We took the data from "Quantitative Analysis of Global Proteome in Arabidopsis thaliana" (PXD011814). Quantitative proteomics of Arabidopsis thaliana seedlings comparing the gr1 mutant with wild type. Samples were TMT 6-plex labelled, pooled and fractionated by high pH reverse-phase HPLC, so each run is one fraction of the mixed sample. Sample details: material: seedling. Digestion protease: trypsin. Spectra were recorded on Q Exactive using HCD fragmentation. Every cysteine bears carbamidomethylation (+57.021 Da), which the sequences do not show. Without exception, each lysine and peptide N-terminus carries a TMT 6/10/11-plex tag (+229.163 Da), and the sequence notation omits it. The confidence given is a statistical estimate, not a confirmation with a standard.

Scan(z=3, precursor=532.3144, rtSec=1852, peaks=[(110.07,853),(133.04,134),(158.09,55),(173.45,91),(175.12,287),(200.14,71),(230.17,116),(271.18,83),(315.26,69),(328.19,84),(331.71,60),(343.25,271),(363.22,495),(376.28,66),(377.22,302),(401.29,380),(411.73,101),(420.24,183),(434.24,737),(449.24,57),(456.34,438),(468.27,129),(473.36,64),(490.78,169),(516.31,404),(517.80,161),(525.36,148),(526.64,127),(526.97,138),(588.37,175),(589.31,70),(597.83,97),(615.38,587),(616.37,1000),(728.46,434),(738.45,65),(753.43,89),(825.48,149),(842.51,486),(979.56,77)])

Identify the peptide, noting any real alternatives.
IICHNLVDLLR (prob. 99%)

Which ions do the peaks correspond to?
[(110.07, "H immonium"), (133.04, "C(cam) immonium"), (158.09, "y1-NH3"), (175.12, "y1"), (230.17, "whole tag"), (271.18, "y2-NH3"), (315.26, "a1"), (328.19, "int LVD"), (343.25, "b1"), (377.22, "b4++"), (401.29, "y3"), (434.24, "b5++"), (456.34, "b2"), (490.78, "b6++"), (516.31, "y4"), (526.64, "parent-NH3+++"), (526.97, "parent-NH3+++ isotope"), (588.37, "a3"), (589.31, "b8-NH3++"), (597.83, "b8++"), (615.38, "y5"), (616.37, "b3"), (728.46, "y6"), (753.43, "b4"), (825.48, "y7-NH3"), (842.51, "y7"), (979.56, "y8")]